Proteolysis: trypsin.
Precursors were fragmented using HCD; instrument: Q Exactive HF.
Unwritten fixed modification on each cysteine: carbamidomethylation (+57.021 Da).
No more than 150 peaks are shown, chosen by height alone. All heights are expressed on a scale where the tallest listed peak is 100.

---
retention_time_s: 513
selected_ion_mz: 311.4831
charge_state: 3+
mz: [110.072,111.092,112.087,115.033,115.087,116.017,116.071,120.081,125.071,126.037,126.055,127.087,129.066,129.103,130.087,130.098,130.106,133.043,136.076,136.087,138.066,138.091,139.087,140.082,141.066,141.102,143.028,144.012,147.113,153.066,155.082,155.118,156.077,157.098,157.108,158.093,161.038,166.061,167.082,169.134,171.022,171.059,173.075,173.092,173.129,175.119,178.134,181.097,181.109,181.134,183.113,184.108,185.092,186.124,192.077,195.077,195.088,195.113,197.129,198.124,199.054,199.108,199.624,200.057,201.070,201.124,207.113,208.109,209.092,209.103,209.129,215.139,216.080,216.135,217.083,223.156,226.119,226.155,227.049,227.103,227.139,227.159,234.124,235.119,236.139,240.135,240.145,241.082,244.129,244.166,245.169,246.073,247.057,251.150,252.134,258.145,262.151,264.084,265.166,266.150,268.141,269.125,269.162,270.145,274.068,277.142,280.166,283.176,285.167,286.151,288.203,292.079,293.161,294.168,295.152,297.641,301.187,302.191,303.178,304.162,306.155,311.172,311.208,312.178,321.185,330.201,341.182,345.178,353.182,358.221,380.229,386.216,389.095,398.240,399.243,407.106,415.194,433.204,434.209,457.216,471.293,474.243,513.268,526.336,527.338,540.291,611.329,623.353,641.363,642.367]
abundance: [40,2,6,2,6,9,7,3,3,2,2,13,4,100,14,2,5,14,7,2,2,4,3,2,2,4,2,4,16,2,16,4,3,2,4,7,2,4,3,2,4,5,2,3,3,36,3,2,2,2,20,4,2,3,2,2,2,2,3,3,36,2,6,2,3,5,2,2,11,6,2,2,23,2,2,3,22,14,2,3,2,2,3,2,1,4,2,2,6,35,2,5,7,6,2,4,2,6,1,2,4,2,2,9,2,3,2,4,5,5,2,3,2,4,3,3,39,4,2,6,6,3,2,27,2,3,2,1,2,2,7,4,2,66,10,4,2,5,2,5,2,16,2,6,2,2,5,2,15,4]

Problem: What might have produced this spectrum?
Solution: CMDKPGPK
Chance of being right: 99%
Other candidates: none

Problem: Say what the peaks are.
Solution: 129.10: y1-H2O, 130.09: y1-NH3, 130.11: y1-H2O isotope, 133.04: a1, 147.11: y1, 199.62: y4++, 226.16: y2-H2O, 227.14: y2-NH3, 244.17: y2, 245.17: y2 isotope, 252.13: int. PGP, 264.08: a2, 274.07: b2-H2O, 283.18: y3-H2O, 292.08: b2, 301.19: y3, 302.19: y3 isotope, 321.19: y6++, 341.18: int. DKP, 380.23: y4-H2O, 389.10: b3-H2O, 398.24: y4, 399.24: y4 isotope, 407.11: b3, 526.34: y5, 527.34: y5 isotope, 623.35: y6-H2O, 641.36: y6, 642.37: y6 isotope